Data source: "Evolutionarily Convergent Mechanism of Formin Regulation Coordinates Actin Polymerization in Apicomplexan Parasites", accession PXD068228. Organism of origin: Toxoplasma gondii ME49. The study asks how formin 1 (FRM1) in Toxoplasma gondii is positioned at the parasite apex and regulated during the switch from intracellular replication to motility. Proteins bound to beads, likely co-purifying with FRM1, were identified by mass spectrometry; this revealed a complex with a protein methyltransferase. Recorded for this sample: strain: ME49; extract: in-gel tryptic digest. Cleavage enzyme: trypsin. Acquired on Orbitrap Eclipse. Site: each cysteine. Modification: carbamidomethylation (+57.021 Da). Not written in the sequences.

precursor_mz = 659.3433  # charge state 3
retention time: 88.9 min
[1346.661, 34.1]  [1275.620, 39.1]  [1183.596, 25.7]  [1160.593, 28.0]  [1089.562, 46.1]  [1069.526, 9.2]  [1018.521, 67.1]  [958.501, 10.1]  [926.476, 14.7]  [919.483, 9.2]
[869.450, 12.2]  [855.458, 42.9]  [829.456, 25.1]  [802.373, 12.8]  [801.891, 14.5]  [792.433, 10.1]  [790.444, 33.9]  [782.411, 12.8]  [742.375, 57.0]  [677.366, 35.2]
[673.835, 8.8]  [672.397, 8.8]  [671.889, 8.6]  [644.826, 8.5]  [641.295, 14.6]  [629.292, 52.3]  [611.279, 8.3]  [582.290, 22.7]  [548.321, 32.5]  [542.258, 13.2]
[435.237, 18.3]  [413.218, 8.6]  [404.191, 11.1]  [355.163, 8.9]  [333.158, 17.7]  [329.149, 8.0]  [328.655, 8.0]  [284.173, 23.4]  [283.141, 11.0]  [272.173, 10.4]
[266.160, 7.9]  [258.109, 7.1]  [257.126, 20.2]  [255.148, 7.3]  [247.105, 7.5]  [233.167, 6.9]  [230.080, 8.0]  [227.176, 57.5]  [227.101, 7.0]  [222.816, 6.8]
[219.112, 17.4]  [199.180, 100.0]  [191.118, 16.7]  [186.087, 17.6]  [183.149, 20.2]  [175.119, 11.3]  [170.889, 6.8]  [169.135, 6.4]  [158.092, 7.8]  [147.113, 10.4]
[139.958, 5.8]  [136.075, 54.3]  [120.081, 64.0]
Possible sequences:
  LLFANAADAAYLLSEEHK	firm, 99%
Modifications: none
Calculated monoisotopic mass: 1975.0051 Da
Precursor error: +1.5 ppm
Bond coverage: 14 of 17
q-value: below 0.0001
Protein match: Transmembrane protein (TGME49_226710, S8F0Z6)
Position in protein: 254-271
Marked peaks: 120.081 [imm(F)], 136.075 [imm(Y)], 147.113 [y1], 158.092 [internal AN-CO], 186.087 [internal AN], 191.118 [internal FA-CO], 199.180 [a2], 219.112 [internal FA], 227.176 [b2], 257.126 [internal ANA], 258.109 [internal AAD], 266.160 [y2-H2O], 284.173 [y2], 329.149 [internal AADA], 333.158 [internal FAN], 404.191 [internal FANA], 413.218 [y3], 542.258 [y4], 611.279 [y5-H2O], 629.292 [y5], 673.835 [y12^2+], 742.375 [y6], 801.891 [y15^2+], 855.458 [y7], 869.450 [b9-H2O], 958.501 [b10], 1018.521 [y8], 1089.562 [y9], 1160.593 [y10], 1275.620 [y11], 1346.661 [y12]
Probable second peptide in the scan: VGPEAQPIYTELELYPR, charge 3, m/z 659.01; its peaks: 175.119 [y1], 272.173 [y2], 435.237 [y3], 548.321 [y4], 582.290 [b6], 677.366 [y5], 790.444 [y6], 1183.596 [y9]